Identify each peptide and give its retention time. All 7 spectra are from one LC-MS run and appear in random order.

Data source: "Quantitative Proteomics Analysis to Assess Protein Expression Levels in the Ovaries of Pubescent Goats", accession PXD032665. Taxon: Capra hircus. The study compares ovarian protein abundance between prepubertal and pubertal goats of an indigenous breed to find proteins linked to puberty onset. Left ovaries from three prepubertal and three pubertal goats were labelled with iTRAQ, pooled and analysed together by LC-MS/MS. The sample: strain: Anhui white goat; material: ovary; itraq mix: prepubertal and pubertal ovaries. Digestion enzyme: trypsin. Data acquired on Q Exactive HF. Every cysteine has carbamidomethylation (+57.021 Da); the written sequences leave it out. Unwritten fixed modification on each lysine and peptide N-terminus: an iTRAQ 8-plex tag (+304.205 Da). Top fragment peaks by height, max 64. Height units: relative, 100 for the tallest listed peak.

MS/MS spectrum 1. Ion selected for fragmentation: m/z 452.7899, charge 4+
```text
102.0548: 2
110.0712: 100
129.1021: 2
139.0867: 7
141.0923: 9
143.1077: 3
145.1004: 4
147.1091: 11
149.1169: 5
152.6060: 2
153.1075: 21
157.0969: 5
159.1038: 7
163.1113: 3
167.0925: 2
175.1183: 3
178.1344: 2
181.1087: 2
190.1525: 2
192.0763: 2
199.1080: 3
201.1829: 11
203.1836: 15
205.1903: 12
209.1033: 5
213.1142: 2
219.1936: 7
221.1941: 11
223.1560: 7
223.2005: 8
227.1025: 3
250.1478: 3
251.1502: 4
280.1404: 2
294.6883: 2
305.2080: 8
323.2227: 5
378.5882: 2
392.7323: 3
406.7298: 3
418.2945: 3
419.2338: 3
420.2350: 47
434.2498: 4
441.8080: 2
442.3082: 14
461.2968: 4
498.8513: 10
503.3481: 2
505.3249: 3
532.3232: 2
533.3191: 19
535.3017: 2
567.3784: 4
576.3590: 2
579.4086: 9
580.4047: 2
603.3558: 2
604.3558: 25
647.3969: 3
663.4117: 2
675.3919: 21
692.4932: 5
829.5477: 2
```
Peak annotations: 442.3082 is y2++ +KK, 498.8513 is y3++ +I, 567.3784 is y4++ +H, 378.5882 is y4+++, 420.2350 is b1 +D, 533.3191 is b2 +I, 604.3558 is b3 +A, 675.3919 is b4 +A, 406.7298 is b5++ +H, 505.3249 is a2, 576.3590 is a3, 647.3969 is a4, 181.1087 is internal-AH-CO, 209.1033 is internal-AH, 251.1502 is internal-HI, 280.1404 is internal-AAH, 110.0712 is imm(H), 305.2080 is tag ion
Suggested sequence: DIAAHIKK
ID confidence: 0.98
tR = 28.9 min

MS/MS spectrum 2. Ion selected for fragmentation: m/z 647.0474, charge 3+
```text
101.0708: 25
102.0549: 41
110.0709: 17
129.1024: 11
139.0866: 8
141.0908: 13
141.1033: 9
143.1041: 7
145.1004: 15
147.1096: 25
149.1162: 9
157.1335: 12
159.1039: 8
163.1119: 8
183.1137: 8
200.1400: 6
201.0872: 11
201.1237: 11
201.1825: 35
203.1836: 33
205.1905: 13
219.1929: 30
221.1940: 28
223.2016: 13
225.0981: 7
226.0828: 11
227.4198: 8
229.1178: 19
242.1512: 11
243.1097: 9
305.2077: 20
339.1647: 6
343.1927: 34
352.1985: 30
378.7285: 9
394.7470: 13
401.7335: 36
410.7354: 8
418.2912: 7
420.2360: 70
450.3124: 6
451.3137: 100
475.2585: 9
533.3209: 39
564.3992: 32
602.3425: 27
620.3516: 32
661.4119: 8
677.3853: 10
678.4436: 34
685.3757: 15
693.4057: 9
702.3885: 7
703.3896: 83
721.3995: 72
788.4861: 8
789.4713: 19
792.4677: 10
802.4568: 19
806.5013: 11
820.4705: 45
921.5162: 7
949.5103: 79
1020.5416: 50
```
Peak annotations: 451.3137 is y1 +K, 564.3992 is y2 +L, 678.4436 is y3 +N, 806.5013 is y4 +Q, 420.2360 is b1 +D, 533.3209 is b2 +L, 620.3516 is b3 +S, 721.3995 is b4 +T, 820.4705 is b5 +V, 949.5103 is b6 +E, 1020.5416 is b7 +A, 661.4119 is y3-NH3, 788.4861 is y4-H2O, 789.4713 is y4-NH3, 602.3425 is b3-H2O, 703.3896 is b4-H2O, 802.4568 is b5-H2O, 693.4057 is a4, 792.4677 is a5, 921.5162 is a6, 183.1137 is internal-LS-H2O, 201.0872 is internal-EA, 201.1237 is internal-LS, 229.1178 is internal-VE, 243.1097 is internal-QN, 101.0708 is imm(Q), 102.0549 is imm(E)
Suggested sequence: DLSTVEALQNLK
ID confidence: 0.99
tR = 48.6 min

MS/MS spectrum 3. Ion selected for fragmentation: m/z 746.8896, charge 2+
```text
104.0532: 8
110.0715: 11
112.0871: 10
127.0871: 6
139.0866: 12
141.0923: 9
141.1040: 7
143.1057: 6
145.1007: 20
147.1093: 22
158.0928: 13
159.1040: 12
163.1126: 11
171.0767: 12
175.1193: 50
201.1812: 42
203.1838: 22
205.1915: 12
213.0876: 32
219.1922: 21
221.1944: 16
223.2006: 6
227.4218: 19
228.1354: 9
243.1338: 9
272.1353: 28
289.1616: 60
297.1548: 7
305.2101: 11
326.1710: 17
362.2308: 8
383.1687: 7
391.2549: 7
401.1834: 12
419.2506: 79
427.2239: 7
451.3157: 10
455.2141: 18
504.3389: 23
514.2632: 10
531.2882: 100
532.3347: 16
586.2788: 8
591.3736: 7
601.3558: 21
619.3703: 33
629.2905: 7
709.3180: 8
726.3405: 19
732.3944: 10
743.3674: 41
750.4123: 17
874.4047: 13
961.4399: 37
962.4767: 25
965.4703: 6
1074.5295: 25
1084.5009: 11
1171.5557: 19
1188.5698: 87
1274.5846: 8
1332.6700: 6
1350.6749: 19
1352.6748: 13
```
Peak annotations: 175.1193 is y1 +R, 289.1616 is y2 +N, 531.2882 is y4 +LE, 743.3674 is y6 +PD, 874.4047 is y7 +M, 961.4399 is y8 +S, 1074.5295 is y9 +L, 419.2506 is b1 +N, 532.3347 is b2 +L, 619.3703 is b3 +S, 750.4123 is b4 +M, 962.4767 is b6 +PD, 158.0928 is y1-NH3, 272.1353 is y2-NH3, 401.1834 is y3-NH3, 514.2632 is y4-NH3, 629.2905 is y5-NH3, 726.3405 is y6-NH3, 601.3558 is b3-H2O, 732.3944 is b4-H2O, 391.2549 is a1, 504.3389 is a2, 591.3736 is a3, 213.0876 is internal-PD, 243.1338 is internal-LE, 326.1710 is internal-PDL, 455.2141 is internal-PDLE, 104.0532 is imm(M), 112.0871 is imm(R-NH3), 305.2101 is tag ion
Suggested sequence: NLSMPDLENR
ID confidence: 0.99
tR = 39.1 min

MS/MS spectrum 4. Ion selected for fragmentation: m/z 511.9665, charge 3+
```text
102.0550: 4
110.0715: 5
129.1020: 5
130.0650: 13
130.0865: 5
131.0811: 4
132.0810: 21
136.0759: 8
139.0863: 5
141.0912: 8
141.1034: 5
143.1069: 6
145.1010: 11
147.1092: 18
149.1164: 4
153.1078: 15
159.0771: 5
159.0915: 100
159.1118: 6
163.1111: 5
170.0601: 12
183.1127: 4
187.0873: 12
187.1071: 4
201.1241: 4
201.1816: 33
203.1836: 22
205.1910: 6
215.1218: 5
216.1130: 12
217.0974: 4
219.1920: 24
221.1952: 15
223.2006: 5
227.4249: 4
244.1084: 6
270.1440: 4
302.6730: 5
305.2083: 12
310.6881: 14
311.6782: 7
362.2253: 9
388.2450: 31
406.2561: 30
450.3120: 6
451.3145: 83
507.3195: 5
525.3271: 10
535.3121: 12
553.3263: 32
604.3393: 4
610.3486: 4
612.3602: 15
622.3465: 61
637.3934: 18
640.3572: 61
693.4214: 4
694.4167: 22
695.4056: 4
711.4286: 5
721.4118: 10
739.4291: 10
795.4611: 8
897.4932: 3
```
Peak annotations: 451.3145 is y1 +K, 637.3934 is y2 +W, 694.4167 is y3 +G, 795.4611 is y4 +T, 406.2561 is b1 +T, 553.3263 is b2 +F, 640.3572 is b3 +S, 739.4291 is b4 +V, 897.4932 is b6 +TG, 310.6881 is y2-NH3++, 535.3121 is b2-H2O, 622.3465 is b3-H2O, 721.4118 is b4-H2O, 525.3271 is a2, 612.3602 is a3, 711.4286 is a4, 131.0811 is internal-TG-CO, 159.0771 is internal-TG, 159.1118 is internal-SV-CO, 183.1127 is internal-VT-H2O, 187.1071 is internal-SV, 201.1241 is internal-VT, 216.1130 is internal-GW-CO, 244.1084 is internal-GW, 159.0915 is imm(W), 305.2083 is tag ion
Suggested sequence: TFSVTGWK
ID confidence: 0.99
tR = 43.0 min

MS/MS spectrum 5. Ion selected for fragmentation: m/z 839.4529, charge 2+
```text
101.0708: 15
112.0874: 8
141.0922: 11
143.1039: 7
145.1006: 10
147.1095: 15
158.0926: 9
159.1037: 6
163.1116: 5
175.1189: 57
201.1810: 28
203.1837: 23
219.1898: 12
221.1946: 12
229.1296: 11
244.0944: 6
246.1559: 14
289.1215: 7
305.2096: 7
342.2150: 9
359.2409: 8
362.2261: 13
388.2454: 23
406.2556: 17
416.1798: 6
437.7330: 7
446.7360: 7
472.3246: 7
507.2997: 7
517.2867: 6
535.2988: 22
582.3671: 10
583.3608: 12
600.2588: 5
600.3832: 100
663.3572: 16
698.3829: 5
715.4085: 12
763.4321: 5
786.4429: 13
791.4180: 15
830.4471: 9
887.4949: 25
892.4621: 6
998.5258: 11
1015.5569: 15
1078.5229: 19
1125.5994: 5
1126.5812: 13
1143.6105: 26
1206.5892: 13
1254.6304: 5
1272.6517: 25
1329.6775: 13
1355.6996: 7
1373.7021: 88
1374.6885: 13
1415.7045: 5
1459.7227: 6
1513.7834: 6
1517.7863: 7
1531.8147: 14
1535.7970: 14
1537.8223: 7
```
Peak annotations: 175.1189 is y1 +R, 246.1559 is y2 +A, 359.2409 is y3 +L, 472.3246 is y4 +L, 600.3832 is y5 +Q, 715.4085 is y6 +D, 786.4429 is y7 +A, 887.4949 is y8 +T, 1015.5569 is y9 +Q, 1143.6105 is y10 +Q, 1272.6517 is y11 +E, 406.2556 is b1 +T, 535.2988 is b2 +E, 663.3572 is b3 +Q, 791.4180 is b4 +Q, 892.4621 is b5 +T, 1078.5229 is b7 +AD, 1206.5892 is b8 +Q, 158.0926 is y1-NH3, 229.1296 is y2-NH3, 342.2150 is y3-NH3, 583.3608 is y5-NH3, 698.3829 is y6-NH3, 998.5258 is y9-NH3, 1125.5994 is y10-H2O, 1126.5812 is y10-NH3, 1254.6304 is y11-H2O, 517.2867 is b2-H2O, 507.2997 is a2, 830.4471 is prec-H2O++, 244.0944 is internal-DQ, 416.1798 is internal-QTAD, 101.0708 is imm(Q), 112.0874 is imm(R-NH3), 305.2096 is tag ion
Suggested sequence: TEQQTADQLLAR
ID confidence: 0.99
tR = 35.0 min

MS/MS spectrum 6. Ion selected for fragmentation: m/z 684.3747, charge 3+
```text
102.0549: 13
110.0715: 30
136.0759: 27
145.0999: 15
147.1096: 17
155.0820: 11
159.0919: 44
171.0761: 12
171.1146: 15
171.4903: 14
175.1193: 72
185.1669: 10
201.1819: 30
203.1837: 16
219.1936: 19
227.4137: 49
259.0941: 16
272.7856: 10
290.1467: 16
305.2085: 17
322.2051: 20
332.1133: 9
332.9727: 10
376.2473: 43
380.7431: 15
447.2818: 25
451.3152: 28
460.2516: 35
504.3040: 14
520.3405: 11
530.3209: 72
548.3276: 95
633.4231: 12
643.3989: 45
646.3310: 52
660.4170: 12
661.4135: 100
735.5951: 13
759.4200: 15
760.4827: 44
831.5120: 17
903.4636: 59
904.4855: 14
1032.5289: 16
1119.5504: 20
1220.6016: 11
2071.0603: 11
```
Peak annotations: 175.1193 is y1 +R, 290.1467 is y2 +D, 460.2516 is y4 +GL, 646.3310 is y5 +W, 759.4200 is y6 +L, 903.4636 is y8 +GS, 1032.5289 is y9 +E, 1119.5504 is y10 +S, 1220.6016 is y11 +T, 376.2473 is b1 +A, 447.2818 is b2 +A, 548.3276 is b3 +T, 661.4135 is b4 +I, 760.4827 is b5 +V, 831.5120 is b6 +A, 530.3209 is b3-H2O, 643.3989 is b4-H2O, 520.3405 is a3, 633.4231 is a4, 171.1146 is internal-VA, 102.0549 is imm(E), 159.0919 is imm(W)
Suggested sequence: AATIVATSEGSLWGLDR
ID confidence: 0.99
tR = 54.4 min

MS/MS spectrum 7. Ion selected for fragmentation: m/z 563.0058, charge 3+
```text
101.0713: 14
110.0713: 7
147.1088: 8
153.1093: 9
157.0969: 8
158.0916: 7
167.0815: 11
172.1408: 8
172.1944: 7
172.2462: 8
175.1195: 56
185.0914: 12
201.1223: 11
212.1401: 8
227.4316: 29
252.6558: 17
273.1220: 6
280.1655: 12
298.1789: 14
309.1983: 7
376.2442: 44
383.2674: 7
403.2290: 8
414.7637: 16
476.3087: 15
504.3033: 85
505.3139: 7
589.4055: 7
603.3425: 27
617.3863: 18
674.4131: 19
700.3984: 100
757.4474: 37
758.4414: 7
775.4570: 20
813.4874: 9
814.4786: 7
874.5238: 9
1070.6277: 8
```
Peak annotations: 175.1195 is y1 +R, 403.2290 is y3 +ID, 603.3425 is y5 +SL, 700.3984 is y6 +P, 813.4874 is y7 +L, 1070.6277 is y10 +GTV, 376.2442 is b1 +A, 504.3033 is b2 +Q, 617.3863 is b3 +I, 674.4131 is b4 +G, 775.4570 is b5 +T, 874.5238 is b6 +V, 158.0916 is y1-NH3, 273.1220 is y2-NH3, 757.4474 is b5-H2O, 758.4414 is b5-NH3, 476.3087 is a2, 589.4055 is a3, 157.0969 is internal-PS-CO, 167.0815 is internal-PS-H2O, 185.0914 is internal-PS, 201.1223 is internal-TV, 101.0713 is imm(Q)
Suggested sequence: AQIGTVLPSLIDR
ID confidence: 0.99
tR = 53.0 min